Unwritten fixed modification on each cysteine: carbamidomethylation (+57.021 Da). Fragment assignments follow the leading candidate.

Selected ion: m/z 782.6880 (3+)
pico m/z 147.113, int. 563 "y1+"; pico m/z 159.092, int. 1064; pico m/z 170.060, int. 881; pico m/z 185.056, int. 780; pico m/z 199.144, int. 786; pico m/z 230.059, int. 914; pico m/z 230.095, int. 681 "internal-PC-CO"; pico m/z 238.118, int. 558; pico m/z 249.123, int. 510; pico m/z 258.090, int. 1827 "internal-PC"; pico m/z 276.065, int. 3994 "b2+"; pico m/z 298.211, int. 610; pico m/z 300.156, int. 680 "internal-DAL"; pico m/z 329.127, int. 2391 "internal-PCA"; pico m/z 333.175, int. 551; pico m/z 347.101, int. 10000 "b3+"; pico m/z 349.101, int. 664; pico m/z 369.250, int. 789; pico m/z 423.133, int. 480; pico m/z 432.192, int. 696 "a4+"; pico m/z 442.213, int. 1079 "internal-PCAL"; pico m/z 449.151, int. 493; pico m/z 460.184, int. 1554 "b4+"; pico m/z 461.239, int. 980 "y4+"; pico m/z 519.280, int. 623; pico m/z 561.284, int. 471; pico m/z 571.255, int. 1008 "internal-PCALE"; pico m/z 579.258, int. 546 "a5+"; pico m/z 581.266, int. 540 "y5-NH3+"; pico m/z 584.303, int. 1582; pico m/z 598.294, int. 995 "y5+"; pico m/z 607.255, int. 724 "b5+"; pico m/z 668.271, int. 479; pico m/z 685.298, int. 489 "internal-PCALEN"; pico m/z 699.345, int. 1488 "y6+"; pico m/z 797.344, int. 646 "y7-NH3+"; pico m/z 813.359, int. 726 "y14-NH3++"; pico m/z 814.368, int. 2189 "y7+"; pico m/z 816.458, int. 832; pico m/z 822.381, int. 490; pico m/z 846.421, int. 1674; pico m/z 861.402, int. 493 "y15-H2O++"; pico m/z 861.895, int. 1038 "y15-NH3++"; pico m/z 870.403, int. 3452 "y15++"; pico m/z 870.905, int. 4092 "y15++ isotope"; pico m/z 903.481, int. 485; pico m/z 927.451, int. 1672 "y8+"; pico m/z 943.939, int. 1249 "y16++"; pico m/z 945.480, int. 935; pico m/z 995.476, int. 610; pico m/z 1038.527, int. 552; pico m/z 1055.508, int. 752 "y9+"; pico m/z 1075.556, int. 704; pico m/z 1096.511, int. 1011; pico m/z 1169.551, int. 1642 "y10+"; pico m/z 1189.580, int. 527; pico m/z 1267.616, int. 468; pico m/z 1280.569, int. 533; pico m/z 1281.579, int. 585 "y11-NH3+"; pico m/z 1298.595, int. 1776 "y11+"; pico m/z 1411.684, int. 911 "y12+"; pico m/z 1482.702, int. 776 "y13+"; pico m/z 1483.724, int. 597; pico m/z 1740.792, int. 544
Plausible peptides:
- CDALFPCALENQIDTHNAEK: 0.99
PTMs: only the fixed ones
Calculated mass: 2345.0416 Da
Precursor mass error: +0.2 ppm
Share of listed intensity explained: 70%
Backbone bonds with an ion: 15 of 19
Neutral mass: 2345.042 Da

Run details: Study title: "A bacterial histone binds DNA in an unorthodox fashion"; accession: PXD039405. Sample details: organism: Bdellovibrio bacteriovorus; material: cells; extract: whole cell extract; method: Q Exactive, HCD, 120 min gradient. The digestion used trypsin. Peptides were fragmented with HCD.